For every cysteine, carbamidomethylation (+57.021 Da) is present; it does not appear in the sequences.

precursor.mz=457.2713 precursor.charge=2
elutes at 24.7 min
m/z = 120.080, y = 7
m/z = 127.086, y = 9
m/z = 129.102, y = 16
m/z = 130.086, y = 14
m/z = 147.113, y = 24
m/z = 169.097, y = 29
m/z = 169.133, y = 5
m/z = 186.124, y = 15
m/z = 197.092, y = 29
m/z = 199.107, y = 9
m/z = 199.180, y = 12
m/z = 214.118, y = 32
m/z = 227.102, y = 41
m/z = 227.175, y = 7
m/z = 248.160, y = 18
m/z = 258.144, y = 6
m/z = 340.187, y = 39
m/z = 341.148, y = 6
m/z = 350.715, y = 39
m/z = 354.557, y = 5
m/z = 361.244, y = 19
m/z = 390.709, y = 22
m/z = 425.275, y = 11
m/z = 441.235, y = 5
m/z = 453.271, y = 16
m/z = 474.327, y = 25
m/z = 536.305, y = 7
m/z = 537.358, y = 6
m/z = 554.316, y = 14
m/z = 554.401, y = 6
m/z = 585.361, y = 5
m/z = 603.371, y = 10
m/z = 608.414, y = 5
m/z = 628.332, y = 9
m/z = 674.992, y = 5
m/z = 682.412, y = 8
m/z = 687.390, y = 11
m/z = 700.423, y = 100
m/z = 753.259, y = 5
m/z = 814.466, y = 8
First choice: VNPEILTK 99%
Mods: none; Elemental formula: C41H72N10O13; Monoisotopic mass: 912.5280 Da; Mass error: +0.0 ppm; Explained intensity: 76%; Cleavages seen: 7 of 7; Precursor neutral mass: 912.528 Da
What each peak is:
700.423 y_6
227.102 int PE
350.715 y_6^2
340.187 int PEI
214.118 b_2
197.092 b_2-NH3
474.327 y_4
147.113 y_1
361.244 y_3
248.160 y_2
129.102 y_1-H2O
453.271 int PEIL
186.124 a_2
554.316 int PEILT
130.086 y_1-NH3
199.180 int IL-CO
603.371 y_5
199.107 int PE-CO
682.412 y_6-H2O
814.466 y_7
227.175 int IL
585.361 y_5-H2O

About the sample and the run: Enzymatic digestion was performed using trypsin. Fragment spectra were generated by HCD and measured on Q Exactive HF.